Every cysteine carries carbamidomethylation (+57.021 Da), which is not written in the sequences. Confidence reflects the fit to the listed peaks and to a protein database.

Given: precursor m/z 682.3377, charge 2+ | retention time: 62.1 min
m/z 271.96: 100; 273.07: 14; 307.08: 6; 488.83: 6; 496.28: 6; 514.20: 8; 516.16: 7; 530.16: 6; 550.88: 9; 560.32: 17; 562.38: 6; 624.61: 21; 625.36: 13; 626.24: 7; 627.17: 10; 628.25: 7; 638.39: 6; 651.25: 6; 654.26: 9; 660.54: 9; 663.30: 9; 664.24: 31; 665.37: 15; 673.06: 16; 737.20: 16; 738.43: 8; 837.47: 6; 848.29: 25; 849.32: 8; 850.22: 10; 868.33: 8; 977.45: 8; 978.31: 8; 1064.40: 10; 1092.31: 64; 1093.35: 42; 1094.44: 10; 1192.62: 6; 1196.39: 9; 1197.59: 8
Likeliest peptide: DESFTNRLEPR [very likely]
Elemental formula: C57H90N18O21
Calculated monoisotopic mass: 1362.6528 Da
Precursor error: +5.9 ppm
Explained intensity: 51%
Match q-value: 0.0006
From protein: Protein HtrL (htrL, P25666)
Order taken from the database: S3-R7, L8-E9, P10-R11
Fragment assignments:
m/z 271.96: 100 = y2; 273.07: 14 = ?; 307.08: 6 = ?; 488.83: 6 = ?; 496.28: 6 = y4-H2O; 514.20: 8 = y4; 516.16: 7 = ?; 530.16: 6 = ?; 550.88: 9 = ?; 560.32: 17 = y9^2; 562.38: 6 = ?; 624.61: 21 = y10^2; 625.36: 13 = ?; 626.24: 7 = ?; 627.17: 10 = ?; 628.25: 7 = ?; 638.39: 6 = ?; 651.25: 6 = ?; 654.26: 9 = ?; 660.54: 9 = ?; 663.30: 9 = ?; 664.24: 31 = ?; 665.37: 15 = ?; 673.06: 16 = parent-H2O^2; 737.20: 16 = ?; 738.43: 8 = ?; 837.47: 6 = ?; 848.29: 25 = ?; 849.32: 8 = ?; 850.22: 10 = b7; 868.33: 8 = y7-NH3; 977.45: 8 = ?; 978.31: 8 = ?; 1064.40: 10 = a9; 1092.31: 64 = b9; 1093.35: 42 = b9 13C; 1094.44: 10 = ?; 1192.62: 6 = ?; 1196.39: 9 = ?; 1197.59: 8 = ?

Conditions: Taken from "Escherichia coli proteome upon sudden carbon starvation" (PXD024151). Sample origin: Escherichia coli. Sample details: material: cells. Peptides were produced with trypsin as the protease. The instrument was LTQ Orbitrap Elite, and the fragmentation method was CID. MS2 resolution: low (0.5 m/z tolerance).